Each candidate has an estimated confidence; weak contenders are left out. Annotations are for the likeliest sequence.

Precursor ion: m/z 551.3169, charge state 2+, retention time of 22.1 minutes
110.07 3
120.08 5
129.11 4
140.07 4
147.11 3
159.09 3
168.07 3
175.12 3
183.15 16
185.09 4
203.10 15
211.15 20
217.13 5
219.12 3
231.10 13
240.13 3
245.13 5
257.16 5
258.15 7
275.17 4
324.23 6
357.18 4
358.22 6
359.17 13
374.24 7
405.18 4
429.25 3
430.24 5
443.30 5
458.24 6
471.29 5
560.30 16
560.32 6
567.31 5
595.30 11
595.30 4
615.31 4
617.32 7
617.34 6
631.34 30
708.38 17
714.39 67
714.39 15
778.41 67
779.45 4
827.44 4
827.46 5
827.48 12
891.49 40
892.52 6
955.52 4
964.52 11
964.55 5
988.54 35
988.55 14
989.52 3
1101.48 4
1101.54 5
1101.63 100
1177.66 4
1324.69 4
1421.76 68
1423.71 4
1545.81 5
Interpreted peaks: y1 +K (147.11), y2 +Q (275.17), y3 +V (374.24), y5 +GE (560.30), y6 +A (631.34), y7 +F (778.41), y8 +L (891.49), y9 +P (988.54), b2 +LP (211.15), b3 +L (324.23), b4 +F (471.29), b8 (827.46), b9 +Q (955.52), y2-H2O (257.16), y2-NH3 (258.15), a2 (183.15), a4 (443.30), parent (1101.63), FAGE internal (405.18), PLFAGE internal (615.31)
ID: LPLFAGEVQK
Confidence in the match: confident
Modifications: none
Calculated mass: 1100.6230 Da
Residues the ladder does not order: G6-E7

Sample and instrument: The sample derives from Taenia hydatigena. Protein cleavage by trypsin. Spectra were acquired on TripleTOF 5600.